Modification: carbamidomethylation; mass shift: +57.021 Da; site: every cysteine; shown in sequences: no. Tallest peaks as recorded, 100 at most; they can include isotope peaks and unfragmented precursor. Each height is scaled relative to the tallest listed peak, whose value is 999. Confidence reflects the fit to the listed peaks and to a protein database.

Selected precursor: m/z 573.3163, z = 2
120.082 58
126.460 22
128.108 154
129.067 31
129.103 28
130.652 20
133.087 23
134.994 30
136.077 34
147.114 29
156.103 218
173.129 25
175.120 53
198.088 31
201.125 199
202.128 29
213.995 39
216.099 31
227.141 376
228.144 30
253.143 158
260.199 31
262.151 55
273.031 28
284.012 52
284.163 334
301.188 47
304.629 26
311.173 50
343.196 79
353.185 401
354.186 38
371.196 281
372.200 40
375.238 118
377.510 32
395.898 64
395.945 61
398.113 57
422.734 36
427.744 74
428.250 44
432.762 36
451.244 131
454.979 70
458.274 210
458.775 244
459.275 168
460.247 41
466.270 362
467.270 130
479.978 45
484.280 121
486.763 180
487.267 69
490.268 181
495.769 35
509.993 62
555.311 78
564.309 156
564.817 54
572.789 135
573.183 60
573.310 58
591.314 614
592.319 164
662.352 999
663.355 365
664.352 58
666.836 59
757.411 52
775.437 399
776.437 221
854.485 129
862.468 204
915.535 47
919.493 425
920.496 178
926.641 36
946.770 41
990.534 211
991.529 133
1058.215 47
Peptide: (ac)-LAGSLATDLSR
P(correct): 99%
PTMs: acetylation on the N-terminus | Error: +8.1 ppm | Matched intensity: 74% | Source protein: Putative uncharacterized protein LINC02908 (LINC02908, Q6ZV77) | Order not fixed by the main ion series: none
Labelled peaks: 128.108 a1, 129.067 int AG, 156.103 b1, 173.129 int SL-CO, 175.120 y1, 198.088 int AGS-H2O, 201.125 int SL, 202.128 int SL 13C, 216.099 int AGS, 227.141 b2, 228.144 b2 13C, 262.151 y2, 284.163 b3, 353.185 b4-H2O, 354.186 b4-H2O 13C, 371.196 b4, 372.200 b4 13C, 375.238 y3, 422.734 y8-H2O^2, 451.244 y9-H2O^2, 460.247 y9^2, 466.270 b5-H2O, 467.270 b5-H2O 13C, 484.280 b5, 486.763 y10-H2O^2, 487.267 y10-H2O^2 13C, 490.268 y4, 495.769 y10^2, 564.309 parent-H2O^2, 591.314 y5, 592.319 y5 13C, 662.352 y6, 663.355 y6 13C, 664.352 y6 13C2, 775.437 y7, 776.437 y7 13C, 862.468 y8, 919.493 y9, 920.496 y9 13C, 990.534 y10, 991.529 y10 13C

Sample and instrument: The sample was prepared from Homo sapiens. Peptides were generated by digestion with trypsin. The peptide ions were fragmented by HCD.